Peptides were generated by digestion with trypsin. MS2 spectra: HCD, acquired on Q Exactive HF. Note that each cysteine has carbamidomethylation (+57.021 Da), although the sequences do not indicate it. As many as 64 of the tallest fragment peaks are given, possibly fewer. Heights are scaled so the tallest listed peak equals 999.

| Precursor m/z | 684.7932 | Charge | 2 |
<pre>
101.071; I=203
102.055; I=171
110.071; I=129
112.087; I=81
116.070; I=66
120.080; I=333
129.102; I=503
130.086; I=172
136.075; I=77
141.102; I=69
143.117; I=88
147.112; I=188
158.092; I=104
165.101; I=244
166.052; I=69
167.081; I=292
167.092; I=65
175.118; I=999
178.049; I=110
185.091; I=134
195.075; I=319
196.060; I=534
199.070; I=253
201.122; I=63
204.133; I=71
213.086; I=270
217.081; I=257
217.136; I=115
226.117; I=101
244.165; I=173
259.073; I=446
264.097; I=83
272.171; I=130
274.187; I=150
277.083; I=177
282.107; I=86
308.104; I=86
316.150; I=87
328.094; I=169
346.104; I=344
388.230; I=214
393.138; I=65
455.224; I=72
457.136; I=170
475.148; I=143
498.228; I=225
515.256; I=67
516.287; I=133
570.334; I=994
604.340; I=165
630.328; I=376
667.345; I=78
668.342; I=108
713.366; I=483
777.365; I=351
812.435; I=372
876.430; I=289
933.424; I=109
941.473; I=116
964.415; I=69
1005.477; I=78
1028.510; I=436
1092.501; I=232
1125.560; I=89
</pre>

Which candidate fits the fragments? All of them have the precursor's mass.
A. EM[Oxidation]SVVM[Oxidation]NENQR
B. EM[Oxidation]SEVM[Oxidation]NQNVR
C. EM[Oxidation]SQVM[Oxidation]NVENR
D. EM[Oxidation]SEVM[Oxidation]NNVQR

The answer is B, EM[Oxidation]SEVM[Oxidation]NQNVR.

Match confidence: 99%
Explained peaks:
- y1, 175.118
- y6-CH4SO, 713.366
- b2-H2O, 259.073
- y9-CH4SO, 1028.510
- y5, 630.328
- y7-CH4SO, 812.435
- y6, 777.365
- b3-H2O, 346.104
- y7, 876.430
- b2-CH4SO, 213.086
- y9, 1092.501
- y3, 388.230
- imm(Q), 101.071
- b2, 277.083
- a1, 102.055
- y2, 274.187
- b4-H2O, 475.148
- y4, 516.287
- y8-CH4SO, 941.473
- y1-NH3, 158.092
- int SEV, 316.150
- imm(R-NH3), 112.087
- y8, 1005.477